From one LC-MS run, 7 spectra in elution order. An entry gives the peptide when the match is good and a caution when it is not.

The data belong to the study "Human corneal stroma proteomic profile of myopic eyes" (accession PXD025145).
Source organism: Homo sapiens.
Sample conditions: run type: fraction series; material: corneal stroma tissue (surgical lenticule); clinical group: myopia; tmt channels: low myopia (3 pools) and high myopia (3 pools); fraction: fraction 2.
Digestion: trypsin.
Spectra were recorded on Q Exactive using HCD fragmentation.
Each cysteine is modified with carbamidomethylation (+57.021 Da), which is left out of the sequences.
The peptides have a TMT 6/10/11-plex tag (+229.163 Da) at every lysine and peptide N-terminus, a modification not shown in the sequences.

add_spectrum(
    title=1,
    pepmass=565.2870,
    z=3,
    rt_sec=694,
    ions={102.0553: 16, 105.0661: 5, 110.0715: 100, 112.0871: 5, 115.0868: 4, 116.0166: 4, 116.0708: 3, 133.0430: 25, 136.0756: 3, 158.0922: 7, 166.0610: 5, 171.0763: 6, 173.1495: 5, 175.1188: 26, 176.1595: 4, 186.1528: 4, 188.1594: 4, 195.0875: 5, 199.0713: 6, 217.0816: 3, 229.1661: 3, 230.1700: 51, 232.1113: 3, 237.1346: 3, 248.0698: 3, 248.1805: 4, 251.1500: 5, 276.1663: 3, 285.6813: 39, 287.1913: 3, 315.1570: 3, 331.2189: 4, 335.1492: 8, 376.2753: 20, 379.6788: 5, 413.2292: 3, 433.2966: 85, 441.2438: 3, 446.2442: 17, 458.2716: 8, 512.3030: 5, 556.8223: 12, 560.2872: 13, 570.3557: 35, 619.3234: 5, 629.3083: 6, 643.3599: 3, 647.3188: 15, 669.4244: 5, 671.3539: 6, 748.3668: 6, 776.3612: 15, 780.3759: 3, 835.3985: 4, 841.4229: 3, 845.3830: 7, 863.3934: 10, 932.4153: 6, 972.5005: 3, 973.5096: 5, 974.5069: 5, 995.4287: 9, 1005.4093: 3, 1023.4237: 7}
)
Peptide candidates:
* TDNSESCVHGK with an M+2 precursor, probability 99%
Mods: only the fixed ones
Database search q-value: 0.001
Peaks accounted for:
  110.0715 imm(H)
  433.2966 y2
  230.1700 tag ion
  285.6813 y3 2+
  570.3557 y3
  133.0430 imm(C(cam))
  376.2753 y1
  446.2442 b2
  102.0553 imm(E)
  776.3612 b5
  647.3188 b4
  560.2872 b3
  863.3934 b6
  995.4287 a7
  845.3830 b6-H2O
  1023.4237 b7
  629.3083 b4-H2O
  748.3668 a5
  199.0713 SE-H2O internal
  195.0875 HG internal
  619.3234 a4
  669.4244 y4
  835.3985 a6
  331.2189 b1
  248.0698 SC internal
  1005.4093 b7-H2O
  237.1346 VH internal
  217.0816 SE internal

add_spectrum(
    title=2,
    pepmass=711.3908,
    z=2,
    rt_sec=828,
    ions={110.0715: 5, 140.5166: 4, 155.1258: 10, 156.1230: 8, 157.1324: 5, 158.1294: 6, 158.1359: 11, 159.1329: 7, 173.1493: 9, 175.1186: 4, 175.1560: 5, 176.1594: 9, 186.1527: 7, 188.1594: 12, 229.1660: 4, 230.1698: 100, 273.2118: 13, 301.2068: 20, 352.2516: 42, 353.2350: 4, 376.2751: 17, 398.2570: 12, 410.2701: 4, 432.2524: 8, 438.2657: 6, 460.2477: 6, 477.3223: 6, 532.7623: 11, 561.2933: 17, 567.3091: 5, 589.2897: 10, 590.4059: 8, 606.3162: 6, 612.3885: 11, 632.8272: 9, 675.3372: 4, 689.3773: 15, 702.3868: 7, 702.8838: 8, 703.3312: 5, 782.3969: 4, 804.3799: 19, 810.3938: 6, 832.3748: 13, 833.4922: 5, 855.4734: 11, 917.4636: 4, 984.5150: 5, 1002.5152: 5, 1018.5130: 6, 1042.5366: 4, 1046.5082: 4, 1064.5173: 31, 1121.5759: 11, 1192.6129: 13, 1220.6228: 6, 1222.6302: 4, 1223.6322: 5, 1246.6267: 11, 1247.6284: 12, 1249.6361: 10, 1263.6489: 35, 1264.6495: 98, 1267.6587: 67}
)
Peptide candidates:
* AHENEITK with a sodium ion in place of a proton (+21.982 Da) (unlocalised), probability 90%
Peaks accounted for:
  230.1698 tag ion
  301.2068 b1
  804.3799 a5
  376.2751 y1
  561.2933 y7 2+
  832.3748 b5
  273.2118 a1
  1121.5759 y7
  589.2897 b3
  590.4059 y3
  702.8838 p-NH3 2+
  702.3868 p-H2O 2+
  1018.5130 a7
  438.2657 b2
  477.3223 y2
  984.5150 y6
  110.0715 imm(H)
  703.3312 b4
  833.4922 y5
  410.2701 a2
  675.3372 a4
  1046.5082 b7

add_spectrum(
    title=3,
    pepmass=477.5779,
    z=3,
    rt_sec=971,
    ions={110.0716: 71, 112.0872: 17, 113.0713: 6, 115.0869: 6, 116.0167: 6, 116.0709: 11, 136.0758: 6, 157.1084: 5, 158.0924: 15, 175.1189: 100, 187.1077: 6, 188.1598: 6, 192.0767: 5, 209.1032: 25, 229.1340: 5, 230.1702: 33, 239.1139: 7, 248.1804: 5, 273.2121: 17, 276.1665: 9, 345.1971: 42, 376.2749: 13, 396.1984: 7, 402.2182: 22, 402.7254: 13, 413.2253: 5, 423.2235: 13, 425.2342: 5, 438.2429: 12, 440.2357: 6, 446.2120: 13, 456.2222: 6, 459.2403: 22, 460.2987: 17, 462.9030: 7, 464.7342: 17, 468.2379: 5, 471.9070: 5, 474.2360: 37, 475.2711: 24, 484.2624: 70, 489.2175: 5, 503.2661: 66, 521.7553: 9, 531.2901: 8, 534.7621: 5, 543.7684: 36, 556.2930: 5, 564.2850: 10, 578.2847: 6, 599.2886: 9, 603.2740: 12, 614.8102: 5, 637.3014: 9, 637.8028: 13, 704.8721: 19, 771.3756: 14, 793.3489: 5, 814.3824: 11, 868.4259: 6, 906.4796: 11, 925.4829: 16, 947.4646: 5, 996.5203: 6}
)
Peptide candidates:
* DGTPPIDAHTR with a sodium ion in place of a proton (+21.982 Da); the site is not settled, probability 90%
Peaks accounted for:
  175.1189 y1
  110.0716 imm(H)
  484.2624 y4
  503.2661 b3
  345.1971 b1
  543.7684 y10 2+
  230.1702 tag ion
  209.1032 AH internal
  475.2711 a3
  402.2182 b2
  464.7342 y8 2+
  112.0872 imm(R-NH3)
  158.0924 y1-NH3
  814.3824 y7-NH3
  276.1665 y2
  239.1139 HT internal
  396.1984 y3-NH3
  456.2222 y8-NH3 2+
  578.2847 b9 2+
  413.2253 y3
  157.1084 y1-H2O
  471.9070 p-NH3 3+
  947.4646 b7
  534.7621 y10-H2O 2+

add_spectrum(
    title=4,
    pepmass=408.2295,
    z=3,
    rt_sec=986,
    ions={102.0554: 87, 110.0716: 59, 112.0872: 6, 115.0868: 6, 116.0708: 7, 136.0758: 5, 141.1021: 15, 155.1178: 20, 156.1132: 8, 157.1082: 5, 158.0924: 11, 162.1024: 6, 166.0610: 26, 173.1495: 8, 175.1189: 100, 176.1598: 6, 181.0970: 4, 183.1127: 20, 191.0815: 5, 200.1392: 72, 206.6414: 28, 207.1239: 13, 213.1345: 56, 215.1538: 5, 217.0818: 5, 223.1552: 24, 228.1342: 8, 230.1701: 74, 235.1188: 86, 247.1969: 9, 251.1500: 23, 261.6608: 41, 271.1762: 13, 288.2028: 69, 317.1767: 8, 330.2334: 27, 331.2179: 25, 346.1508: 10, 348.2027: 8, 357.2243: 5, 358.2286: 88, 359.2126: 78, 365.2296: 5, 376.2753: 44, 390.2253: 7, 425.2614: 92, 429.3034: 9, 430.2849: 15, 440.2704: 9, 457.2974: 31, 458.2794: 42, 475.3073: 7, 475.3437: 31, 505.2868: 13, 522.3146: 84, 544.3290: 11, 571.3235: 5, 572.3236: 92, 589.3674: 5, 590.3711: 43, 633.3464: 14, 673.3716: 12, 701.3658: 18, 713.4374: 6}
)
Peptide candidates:
* Q(deam)VNEPHIR, probability 50%
* QVN(deam)EPHIR, probability 45%
Peaks accounted for (best match):
  175.1189 y1
  572.3236 b3
  425.2614 y3
  102.0554 imm(E)
  235.1188 PH internal
  522.3146 y4
  359.2126 b1
  230.1701 tag ion
  288.2028 y2
  110.0716 imm(H)
  213.1345 y3 2+
  458.2794 b2
  261.6608 y4 2+
  331.2179 a1
  223.1552 HI-CO internal
  251.1500 HI internal
  701.3658 b4
  430.2849 a2
  633.3464 y5-H2O
  505.2868 y4-NH3
  271.1762 y2-NH3
  207.1239 PH-CO internal
  673.3716 a4
  158.0924 y1-NH3
  544.3290 a3
  440.2704 b2-H2O
  317.1767 y5-H2O 2+
  348.2027 PHI internal
  112.0872 imm(R-NH3)
  157.1082 y1-H2O

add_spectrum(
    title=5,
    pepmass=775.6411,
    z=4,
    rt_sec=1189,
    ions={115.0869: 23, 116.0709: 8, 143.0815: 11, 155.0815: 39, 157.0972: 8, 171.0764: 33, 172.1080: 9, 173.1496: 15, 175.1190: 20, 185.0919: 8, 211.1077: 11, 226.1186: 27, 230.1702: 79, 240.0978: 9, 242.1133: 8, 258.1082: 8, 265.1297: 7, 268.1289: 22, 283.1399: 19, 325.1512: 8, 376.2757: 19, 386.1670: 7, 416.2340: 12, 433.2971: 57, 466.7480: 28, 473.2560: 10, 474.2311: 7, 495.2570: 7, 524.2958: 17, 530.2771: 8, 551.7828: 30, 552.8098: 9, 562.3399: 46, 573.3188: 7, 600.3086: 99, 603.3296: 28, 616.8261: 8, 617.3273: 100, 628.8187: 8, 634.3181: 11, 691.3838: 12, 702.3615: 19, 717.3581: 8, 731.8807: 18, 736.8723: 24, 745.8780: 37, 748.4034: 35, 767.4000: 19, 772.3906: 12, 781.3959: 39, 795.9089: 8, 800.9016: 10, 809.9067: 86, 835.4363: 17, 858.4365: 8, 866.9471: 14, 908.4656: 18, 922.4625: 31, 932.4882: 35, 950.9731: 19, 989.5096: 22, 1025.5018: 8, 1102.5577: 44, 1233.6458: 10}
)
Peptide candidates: none found

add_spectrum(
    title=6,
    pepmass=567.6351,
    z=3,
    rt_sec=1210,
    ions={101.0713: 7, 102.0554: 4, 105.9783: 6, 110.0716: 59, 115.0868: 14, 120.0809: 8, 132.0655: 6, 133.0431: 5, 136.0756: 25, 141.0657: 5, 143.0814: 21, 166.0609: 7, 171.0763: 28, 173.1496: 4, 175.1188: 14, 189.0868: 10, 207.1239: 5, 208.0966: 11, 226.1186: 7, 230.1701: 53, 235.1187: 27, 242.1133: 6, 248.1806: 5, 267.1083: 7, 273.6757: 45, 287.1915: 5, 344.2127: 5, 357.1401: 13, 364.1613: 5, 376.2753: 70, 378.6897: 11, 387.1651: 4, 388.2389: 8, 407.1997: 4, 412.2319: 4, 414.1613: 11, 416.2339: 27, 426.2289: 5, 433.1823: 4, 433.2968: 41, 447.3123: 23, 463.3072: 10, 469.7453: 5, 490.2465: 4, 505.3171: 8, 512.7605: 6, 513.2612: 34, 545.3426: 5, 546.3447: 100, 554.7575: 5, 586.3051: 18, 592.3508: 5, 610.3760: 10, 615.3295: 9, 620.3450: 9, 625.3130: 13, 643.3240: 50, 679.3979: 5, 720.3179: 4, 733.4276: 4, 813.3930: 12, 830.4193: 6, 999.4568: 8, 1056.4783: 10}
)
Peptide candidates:
* GEP(ox)GGP(ox)GADGVP(ox)GK, probability 75%
Peaks accounted for:
  546.3447 y3
  376.2753 y1
  230.1701 tag ion
  643.3240 b5
  273.6757 y3 2+
  433.2968 y2
  171.0763 P(ox)G internal
  416.2339 b2
  143.0814 P(ox)G-CO internal
  586.3051 b4
  625.3130 b5-H2O
  357.1401 EP(ox)GG internal
  813.3930 b7
  414.1613 P(ox)GADG internal
  1056.4783 b10
  615.3295 a5
  999.4568 b9
  388.2389 a2
  242.1133 P(ox)GA internal
  287.1915 b1
  102.0554 imm(E)

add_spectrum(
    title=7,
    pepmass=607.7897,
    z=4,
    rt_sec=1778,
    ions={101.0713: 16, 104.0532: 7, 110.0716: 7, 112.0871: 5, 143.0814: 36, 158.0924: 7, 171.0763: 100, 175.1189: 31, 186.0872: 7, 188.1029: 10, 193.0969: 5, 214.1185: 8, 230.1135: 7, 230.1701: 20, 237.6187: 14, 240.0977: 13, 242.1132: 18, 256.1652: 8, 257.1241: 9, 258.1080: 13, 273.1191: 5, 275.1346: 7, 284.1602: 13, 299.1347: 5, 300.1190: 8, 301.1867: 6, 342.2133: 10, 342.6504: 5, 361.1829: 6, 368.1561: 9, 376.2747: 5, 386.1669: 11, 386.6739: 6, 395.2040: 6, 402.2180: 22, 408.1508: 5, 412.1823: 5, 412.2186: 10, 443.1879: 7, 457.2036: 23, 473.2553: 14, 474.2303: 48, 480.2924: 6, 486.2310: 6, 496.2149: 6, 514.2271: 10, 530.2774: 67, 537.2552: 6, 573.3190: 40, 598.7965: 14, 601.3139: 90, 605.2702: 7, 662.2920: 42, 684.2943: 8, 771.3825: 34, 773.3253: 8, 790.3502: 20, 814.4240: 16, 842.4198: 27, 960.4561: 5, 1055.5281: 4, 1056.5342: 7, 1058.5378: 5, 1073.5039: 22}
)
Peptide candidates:
* GDAGAP(ox)GAP(ox)GSQGAP(ox)GLQGMP(ox)GER, probability 75%
Peaks accounted for:
  171.0763 P(ox)G internal
  601.3139 b5
  530.2774 b4
  474.2303 y4
  662.2920 y6
  573.3190 a5
  143.0814 P(ox)G-CO internal
  771.3825 b7
  175.1189 y1
  842.4198 b8
  457.2036 y4-NH3
  402.2180 b2
  1073.5039 y10
  790.3502 y7
  230.1701 tag ion
  242.1132 GAP(ox) internal
  814.4240 a8
  101.0713 imm(Q)
  237.6187 y4 2+
  473.2553 b3
  258.1080 P(ox)GS internal
  240.0977 P(ox)GS-H2O internal
  284.1602 P(ox)GL internal
  386.1669 P(ox)GSQ internal
  412.2186 P(ox)GLQ internal
  514.2271 P(ox)GSQGA internal
  257.1241 QGA internal
  773.3253 y7-NH3
  300.1190 P(ox)GE internal
  104.0532 imm(M)
  186.0872 QG internal
  443.1879 P(ox)GSQG internal
  605.2702 y5
  158.0924 y1-NH3
  361.1829 y3
  386.6739 y7-H2O 2+
  537.2552 y10 2+
  960.4561 y9
  112.0871 imm(R-NH3)
  273.1191 GSQ internal
  412.1823 P(ox)GAP(ox)G internal
  299.1347 GAP(ox)G internal